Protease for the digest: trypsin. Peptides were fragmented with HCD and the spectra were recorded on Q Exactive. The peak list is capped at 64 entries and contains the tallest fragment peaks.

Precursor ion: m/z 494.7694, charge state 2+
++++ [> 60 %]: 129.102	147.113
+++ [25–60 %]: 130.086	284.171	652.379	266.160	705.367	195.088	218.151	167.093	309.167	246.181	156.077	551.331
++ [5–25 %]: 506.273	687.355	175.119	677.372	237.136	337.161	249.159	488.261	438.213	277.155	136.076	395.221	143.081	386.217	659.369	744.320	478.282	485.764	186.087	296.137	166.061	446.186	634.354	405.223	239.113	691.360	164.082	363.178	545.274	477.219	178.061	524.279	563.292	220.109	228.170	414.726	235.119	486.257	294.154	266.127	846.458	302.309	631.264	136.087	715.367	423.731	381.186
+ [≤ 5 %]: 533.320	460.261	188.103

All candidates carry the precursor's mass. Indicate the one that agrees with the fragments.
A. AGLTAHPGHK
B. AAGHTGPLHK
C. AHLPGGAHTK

Answer: B
For the b and y ions, the match counts are 3 for A, 11 for B and 1 for C.

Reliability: 99%
Identified fragments: 129.102 (y1-H2O), 147.113 (y1), 130.086 (y1-NH3), 284.171 (y2), 652.379 (y6), 266.160 (y2-H2O), 705.367 (b8), 309.167 (a4), 551.331 (y5), 687.355 (b8-H2O), 677.372 (a8), 337.161 (b4), 438.213 (b5), 395.221 (y7^2), 143.081 (b2), 386.217 (y7-H2O^2), 485.764 (precursor-H2O^2), 296.137 (int(GHT)), 405.223 (int(GPLH)), 239.113 (b6-H2O^2), 477.219 (b6-H2O), 414.726 (y8-H2O^2), 486.257 (precursor-NH3^2), 266.127 (int(AGH)), 846.458 (y8), 423.731 (y8^2)